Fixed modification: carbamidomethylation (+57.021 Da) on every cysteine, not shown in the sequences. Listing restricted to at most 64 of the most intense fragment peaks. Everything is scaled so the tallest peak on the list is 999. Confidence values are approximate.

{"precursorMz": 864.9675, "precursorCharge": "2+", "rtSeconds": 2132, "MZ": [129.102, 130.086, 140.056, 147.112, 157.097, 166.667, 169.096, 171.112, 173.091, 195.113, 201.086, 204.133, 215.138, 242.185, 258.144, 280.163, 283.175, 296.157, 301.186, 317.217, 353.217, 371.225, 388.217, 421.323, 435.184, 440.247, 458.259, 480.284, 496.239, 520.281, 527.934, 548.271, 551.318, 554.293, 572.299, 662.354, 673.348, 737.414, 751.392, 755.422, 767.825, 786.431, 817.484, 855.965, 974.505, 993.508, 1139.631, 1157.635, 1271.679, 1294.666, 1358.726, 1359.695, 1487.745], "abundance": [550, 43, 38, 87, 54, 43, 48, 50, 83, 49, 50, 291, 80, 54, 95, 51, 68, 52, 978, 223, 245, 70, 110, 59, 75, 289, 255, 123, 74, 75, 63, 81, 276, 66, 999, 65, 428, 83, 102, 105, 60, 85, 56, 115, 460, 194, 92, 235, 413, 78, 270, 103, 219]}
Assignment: KLESPTVSTLTPSSPGK
Posterior probability: 0.99
Modifications: none
Calculated monoisotopic mass: 1727.9305 Da
Share of listed intensity explained: 73%
Organism: Homo sapiens
Observed mass: 1727.920 Da
Order taken from the database: K1-L2, P5-V7, S8-T9, P12-S13
Identified fragments:
147.112 → y1
204.133 → y2
301.186 → y3
388.217 → y4
572.299 → y6
673.348 → y7
786.431 → y8
974.505 → y10
1271.679 → y13
1487.745 → y15
242.185 → b2
371.225 → b3
458.259 → b4
755.422 → b7
1157.635 → b11
129.102 → y1-H2O
130.086 → y1-NH3
283.175 → y3-H2O
554.293 → y6-H2O
353.217 → b3-H2O
440.247 → b4-H2O
737.414 → b7-H2O
520.281 → b10-NH3++
1139.631 → b11-H2O
662.354 → b13-H2O++
855.965 → p-H2O++
215.138 → TL internal

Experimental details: The sample comes from Homo sapiens. Acquired with HCD fragmentation.